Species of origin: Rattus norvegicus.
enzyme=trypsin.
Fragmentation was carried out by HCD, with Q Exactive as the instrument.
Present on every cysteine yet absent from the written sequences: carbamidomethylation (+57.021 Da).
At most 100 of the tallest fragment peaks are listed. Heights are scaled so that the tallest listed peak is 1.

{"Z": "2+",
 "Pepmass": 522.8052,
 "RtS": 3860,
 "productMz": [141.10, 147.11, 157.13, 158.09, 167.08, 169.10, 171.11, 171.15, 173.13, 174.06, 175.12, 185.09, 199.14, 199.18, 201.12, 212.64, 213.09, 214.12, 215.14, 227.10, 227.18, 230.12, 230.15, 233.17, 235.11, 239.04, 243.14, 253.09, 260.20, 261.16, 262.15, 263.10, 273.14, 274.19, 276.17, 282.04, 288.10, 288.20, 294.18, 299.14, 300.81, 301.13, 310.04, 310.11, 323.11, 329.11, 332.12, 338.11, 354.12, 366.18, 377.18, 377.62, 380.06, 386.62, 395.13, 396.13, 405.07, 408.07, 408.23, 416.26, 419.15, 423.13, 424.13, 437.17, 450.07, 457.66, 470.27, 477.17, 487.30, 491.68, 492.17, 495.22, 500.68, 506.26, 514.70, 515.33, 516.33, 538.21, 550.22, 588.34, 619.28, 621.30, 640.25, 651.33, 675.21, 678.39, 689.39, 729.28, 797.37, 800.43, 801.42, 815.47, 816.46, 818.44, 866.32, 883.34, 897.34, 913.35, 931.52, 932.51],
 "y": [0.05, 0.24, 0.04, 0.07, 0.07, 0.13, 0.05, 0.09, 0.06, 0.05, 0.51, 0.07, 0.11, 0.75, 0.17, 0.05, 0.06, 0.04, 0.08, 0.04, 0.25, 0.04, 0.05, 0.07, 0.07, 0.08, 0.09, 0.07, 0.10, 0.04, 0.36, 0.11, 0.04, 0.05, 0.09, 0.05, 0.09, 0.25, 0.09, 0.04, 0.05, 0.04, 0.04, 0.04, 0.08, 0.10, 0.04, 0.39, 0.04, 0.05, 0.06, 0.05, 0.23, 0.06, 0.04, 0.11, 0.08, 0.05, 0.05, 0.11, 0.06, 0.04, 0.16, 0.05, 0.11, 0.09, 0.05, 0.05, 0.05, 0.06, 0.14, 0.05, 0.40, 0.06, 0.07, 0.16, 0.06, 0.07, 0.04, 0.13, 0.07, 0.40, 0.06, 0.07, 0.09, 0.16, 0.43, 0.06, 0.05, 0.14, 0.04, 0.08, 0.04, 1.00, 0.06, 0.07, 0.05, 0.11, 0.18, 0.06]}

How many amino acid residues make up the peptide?
Residue count: 9.

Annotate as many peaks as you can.
175.12 = y1 +R | 274.19 = y2 +V | 487.30 = y4 +NV | 588.34 = y5 +T | 689.39 = y6 +T | 818.44 = y7 +E | 931.52 = y8 +L | 227.18 = b2 +LL | 158.09 = y1-NH3 | 470.27 = y4-NH3 | 800.43 = y7-H2O | 801.42 = y7-NH3 | 199.18 = a2

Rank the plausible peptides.
LLETTNVVR (0.99)

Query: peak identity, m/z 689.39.
The m/z 689.39 peak is y6, meaning the last 6 residues (TTNVVR), charge 1+.

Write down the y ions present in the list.
y1, y2, y4, y5, y6, y7 and y8.